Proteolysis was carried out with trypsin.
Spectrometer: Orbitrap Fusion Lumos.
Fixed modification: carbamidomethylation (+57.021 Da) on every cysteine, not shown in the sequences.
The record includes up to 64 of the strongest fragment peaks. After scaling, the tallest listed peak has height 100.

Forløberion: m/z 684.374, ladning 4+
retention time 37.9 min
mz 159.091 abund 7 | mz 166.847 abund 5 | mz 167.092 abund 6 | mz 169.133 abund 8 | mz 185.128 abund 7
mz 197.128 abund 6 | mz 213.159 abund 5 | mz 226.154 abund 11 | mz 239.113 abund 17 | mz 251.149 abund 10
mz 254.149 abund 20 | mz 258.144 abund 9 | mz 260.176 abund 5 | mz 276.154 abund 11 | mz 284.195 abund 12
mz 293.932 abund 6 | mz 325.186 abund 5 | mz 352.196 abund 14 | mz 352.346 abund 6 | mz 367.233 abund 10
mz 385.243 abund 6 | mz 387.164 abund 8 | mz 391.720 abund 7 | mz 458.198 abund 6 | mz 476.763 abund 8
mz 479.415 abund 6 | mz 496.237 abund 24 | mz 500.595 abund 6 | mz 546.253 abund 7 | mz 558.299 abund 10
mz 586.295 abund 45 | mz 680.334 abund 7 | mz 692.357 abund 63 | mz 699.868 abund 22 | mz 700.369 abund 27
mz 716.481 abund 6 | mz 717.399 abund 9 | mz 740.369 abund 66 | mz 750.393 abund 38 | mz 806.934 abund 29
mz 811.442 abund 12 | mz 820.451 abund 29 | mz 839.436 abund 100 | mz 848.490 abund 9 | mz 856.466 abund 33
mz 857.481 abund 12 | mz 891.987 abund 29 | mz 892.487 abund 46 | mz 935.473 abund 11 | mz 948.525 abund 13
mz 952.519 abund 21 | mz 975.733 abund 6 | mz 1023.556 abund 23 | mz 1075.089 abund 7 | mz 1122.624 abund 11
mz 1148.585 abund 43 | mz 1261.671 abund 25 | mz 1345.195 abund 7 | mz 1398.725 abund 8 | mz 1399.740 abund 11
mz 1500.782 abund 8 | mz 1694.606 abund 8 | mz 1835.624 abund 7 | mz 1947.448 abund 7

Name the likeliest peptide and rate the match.
KAEWAPGVLAVITHLNVDKPVGYEK
Match confidence: firm, 99%

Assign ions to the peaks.
276.154: y2, 496.237: y4, 692.357: y6, 820.451: y7, 935.473: y8, 1148.585: y10, 1261.671: y11, 1398.725: y12, 699.868: y12^2, 750.393: y13^2, 500.595: y13^3, 806.934: y14^2, 856.466: y15^2, 891.987: y16^2, 948.525: y17^2, 1075.089: y20^2, 586.295: b5, 740.369: b7, 839.436: b8, 952.519: b9, 476.763: b9^2, 1023.556: b10, 1122.624: b11, 258.144: y2-H2O, 558.299: a5, 811.442: a8, 169.133: int(PV-CO), 185.128: int(LA), 197.128: int(PV), 213.159: int(VL), 226.154: int(KP), 239.113: int(TH), 251.149: int(HL), 254.149: int(PGV), 284.195: int(VLA), 325.186: int(APGV), 352.196: int(ITH), 367.233: int(PGVL), 385.243: int(AVIT), 387.164: int(AEW), 458.198: int(AEWA), 546.253: int(PVGYE), 159.091: immonium W, 700.369: y12^2+i, 892.487: y16^2+i, 1399.740: y12+i

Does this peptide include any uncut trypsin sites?
It contains 1, located after K1.

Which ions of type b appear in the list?
b5, b7, b8, b9, b10 and b11.